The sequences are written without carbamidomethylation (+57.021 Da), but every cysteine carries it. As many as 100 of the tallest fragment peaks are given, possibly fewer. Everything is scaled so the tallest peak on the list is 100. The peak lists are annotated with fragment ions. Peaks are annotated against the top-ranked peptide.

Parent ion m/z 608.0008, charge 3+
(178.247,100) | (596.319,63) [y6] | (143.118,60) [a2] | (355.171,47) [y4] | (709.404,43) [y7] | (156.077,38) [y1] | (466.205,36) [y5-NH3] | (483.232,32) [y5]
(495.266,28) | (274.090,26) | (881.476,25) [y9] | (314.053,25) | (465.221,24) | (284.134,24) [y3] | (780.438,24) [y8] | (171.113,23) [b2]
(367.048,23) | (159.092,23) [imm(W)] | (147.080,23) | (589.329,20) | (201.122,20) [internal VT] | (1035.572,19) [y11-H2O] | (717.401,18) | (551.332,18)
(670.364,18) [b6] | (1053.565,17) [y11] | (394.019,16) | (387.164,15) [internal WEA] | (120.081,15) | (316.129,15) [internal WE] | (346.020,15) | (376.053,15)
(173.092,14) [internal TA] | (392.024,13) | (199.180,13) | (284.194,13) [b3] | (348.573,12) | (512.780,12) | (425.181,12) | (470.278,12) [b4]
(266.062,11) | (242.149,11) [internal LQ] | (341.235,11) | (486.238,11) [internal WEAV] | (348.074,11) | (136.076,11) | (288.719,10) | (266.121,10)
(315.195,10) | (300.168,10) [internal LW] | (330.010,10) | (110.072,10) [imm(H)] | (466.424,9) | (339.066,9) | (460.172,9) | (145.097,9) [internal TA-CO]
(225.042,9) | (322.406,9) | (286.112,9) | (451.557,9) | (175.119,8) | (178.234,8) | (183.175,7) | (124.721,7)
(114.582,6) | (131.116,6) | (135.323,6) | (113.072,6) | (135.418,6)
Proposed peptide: GILWEAVTATALLQAGAH (confidence 99%)
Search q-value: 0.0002
Protein: Corrinoid/iron-sulfur protein small subunit (acsD, Q07341)
Protein positions: 280-297

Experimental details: Species of origin: Moorella thermoacetica ATCC 39073. Proteins extracted with 1% SDS and 8 M urea, sonicated, trypsin digested, C18 spin column cleanup; EASY-nano-LC 1200 coupled to Orbitrap Fusion Lumos, DDA, label-free. The sample: strain: ATCC 39073. Enzymatic digestion was performed using trypsin. Instrument: Orbitrap Fusion Lumos, HCD.